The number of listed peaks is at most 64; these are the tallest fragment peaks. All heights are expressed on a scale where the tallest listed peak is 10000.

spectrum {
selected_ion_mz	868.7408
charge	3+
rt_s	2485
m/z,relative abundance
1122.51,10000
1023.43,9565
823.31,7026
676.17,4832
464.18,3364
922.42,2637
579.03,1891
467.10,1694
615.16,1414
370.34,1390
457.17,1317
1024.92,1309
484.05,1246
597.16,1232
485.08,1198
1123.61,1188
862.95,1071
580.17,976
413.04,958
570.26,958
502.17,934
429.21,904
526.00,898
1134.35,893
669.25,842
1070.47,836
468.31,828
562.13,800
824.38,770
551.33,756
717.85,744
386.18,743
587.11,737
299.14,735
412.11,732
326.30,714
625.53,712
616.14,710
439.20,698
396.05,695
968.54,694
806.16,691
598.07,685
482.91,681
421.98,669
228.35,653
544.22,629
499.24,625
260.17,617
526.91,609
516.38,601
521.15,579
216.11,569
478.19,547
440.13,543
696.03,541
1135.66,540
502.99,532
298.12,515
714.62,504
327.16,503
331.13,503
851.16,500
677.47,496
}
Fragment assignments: [(579.03, "y5"), (717.85, "y12++"), (968.54, "y16++"), (1024.92, "y17++"), (331.13, "b3"), (562.13, "y5-NH3"), (467.10, "b5-H2O"), (1023.43, "b10-H2O"), (216.11, "a2"), (457.17, "a5"), (669.25, "b7 or y11++"), (676.17, "y6-H2O or b18+++"), (862.95, "parent-H2O+++")]
Leading candidate: QDSGPAIMQLEPEEDNRDGYAIR - fairly confident, 90%
Mods: none
Backbone bonds with an ion: 5 of 22
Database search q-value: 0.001
Species: Bacillus subtilis
Measured neutral mass: 2603.201 Da

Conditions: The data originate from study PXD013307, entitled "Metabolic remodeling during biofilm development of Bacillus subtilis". The sample is from Bacillus subtilis subsp. subtilis NCIB 3610 = ATCC 6051 = DSM 10. Recorded for this sample: strain: NCIB 3610; material: pellicle biofilm cells; time: 32 h. Peptides were generated by digestion with trypsin. Ions fragmented via HCD. Fragment masses are of low resolution, good to about 0.5 m/z.